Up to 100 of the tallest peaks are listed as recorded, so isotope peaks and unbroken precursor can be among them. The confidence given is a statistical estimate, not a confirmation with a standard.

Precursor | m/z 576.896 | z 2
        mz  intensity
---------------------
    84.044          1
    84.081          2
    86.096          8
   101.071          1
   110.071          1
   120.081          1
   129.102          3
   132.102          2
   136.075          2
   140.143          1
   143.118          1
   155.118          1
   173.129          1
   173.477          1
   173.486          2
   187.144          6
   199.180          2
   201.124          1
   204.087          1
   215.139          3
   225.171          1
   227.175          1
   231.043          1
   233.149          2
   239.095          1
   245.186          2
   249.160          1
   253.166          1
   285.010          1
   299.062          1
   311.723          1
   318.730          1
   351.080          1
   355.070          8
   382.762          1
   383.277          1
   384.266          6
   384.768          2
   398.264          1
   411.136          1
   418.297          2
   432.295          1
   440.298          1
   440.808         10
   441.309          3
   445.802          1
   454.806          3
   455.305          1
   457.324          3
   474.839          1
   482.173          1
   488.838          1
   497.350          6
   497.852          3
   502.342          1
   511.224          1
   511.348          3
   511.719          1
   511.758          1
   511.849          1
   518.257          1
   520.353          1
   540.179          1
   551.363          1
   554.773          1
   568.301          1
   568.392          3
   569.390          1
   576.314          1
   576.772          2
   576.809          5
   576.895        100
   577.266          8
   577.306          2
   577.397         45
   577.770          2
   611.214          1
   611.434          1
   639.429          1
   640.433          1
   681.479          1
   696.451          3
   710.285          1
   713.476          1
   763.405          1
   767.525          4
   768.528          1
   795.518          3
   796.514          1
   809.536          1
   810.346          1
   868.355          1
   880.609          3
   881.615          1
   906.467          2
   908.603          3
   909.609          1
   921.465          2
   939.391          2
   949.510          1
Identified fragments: y1 = 132.10, y2 = 245.19, b3 = 383.28, b4 = 440.30, b5 = 568.39, b6 = 639.43, b7 = 696.45, b8 = 795.52, b8 2+ = 398.26, b9 = 908.60, b9 2+ = 454.81, b10 2+ = 511.35, y2-H2O = 227.18, b2-NH3 = 253.17, b5-NH3 = 551.36, b9-H2O 2+ = 445.80, b10-H2O 2+ = 502.34, a6 = 611.43, a8 = 767.53, a9 = 880.61, precursor 2+ = 576.90, immonium K-NH3 = 84.08, immonium L/I = 86.10, b9 2+ isotope = 455.31, b10 2+ isotope = 511.85, b5 isotope = 569.39, precursor 2+ isotope = 577.40, b6 isotope = 640.43, a8 isotope = 768.53, b8 isotope = 796.51, a9 isotope = 881.62, b9 isotope = 909.61
Candidate peptides:
* RLLGKAGVLLL (0.99)
Modifications: none
Calculated mass: 1151.7754 Da
Intensity explained: 61%
Cleavages seen: 8 of 10
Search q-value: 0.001
Neutral mass: 1151.777 Da

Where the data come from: The sample was sourced from Homo sapiens. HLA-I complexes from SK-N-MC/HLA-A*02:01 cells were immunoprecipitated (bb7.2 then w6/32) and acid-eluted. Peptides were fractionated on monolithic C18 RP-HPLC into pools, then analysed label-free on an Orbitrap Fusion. Recorded for this sample: run type: fraction series; strain: SK-N-MC expressing HLA-A*02:01; material: cells; health: Ewing sarcoma; treatment: interferon gamma; dose: 100 IU/mL; time: 24 h; extract: HLA class I peptides (bb7.2 immunoprecipitation); fraction: 2. Peptides analyzed as is, no protease digest. Peptides were fragmented with HCD and the spectra were recorded on Orbitrap Fusion.